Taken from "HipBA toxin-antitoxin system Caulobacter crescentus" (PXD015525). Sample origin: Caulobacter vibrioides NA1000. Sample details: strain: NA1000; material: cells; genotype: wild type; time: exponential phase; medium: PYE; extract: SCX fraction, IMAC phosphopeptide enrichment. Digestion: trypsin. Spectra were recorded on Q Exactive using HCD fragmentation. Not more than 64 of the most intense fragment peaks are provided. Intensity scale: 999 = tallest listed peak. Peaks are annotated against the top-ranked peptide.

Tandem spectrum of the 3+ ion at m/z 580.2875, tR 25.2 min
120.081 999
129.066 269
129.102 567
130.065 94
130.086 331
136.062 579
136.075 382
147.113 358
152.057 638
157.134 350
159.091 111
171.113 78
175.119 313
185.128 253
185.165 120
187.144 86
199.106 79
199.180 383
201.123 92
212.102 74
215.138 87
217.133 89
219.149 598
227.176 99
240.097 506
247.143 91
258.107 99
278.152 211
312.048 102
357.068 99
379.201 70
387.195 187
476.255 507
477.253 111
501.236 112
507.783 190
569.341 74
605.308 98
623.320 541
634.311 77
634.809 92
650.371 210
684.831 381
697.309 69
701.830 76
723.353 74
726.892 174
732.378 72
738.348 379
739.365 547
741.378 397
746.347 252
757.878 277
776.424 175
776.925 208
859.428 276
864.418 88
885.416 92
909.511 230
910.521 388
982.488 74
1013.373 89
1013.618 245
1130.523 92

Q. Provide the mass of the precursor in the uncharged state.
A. 1737.841 Da, which is the difference m/z − 1.00728 multiplied by 3.

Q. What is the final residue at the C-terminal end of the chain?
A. Lysine, i.e. K.

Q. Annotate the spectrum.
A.
mz,ion
120.081,imm(F)
129.102,y(1)-H2O+
130.086,y(1)-NH3+
147.113,y(1)+
240.097,b(2)-H2O+
258.107,b(2)+
278.152,y(2)+
379.201,y(3)+
387.195,TRE internal
476.255,y(4)+
605.308,y(5)-H2O+
623.320,y(5)+
634.311,y(10)++
634.809,y(10)++ iso1
684.831,y(11)++
732.378,y(12)-H2O++
738.348,y(6)+
739.365,b(6)-H2O+
741.378,y(12)++
885.416,y(7)+

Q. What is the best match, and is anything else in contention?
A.
1) EQLTREPFDFPTMK, 99%

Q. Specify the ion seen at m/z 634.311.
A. It is y(10)++ at m/z 634.311: the last 10 residues (REPFDFPTMK), charge 2+.

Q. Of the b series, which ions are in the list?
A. b2.

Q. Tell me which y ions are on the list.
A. y1, y2, y3, y4, y5, y6, y7, y10, y11 and y12.

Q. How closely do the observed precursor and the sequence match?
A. Using the theoretical m/z of 580.2871, one obtains an error of +0.6 ppm.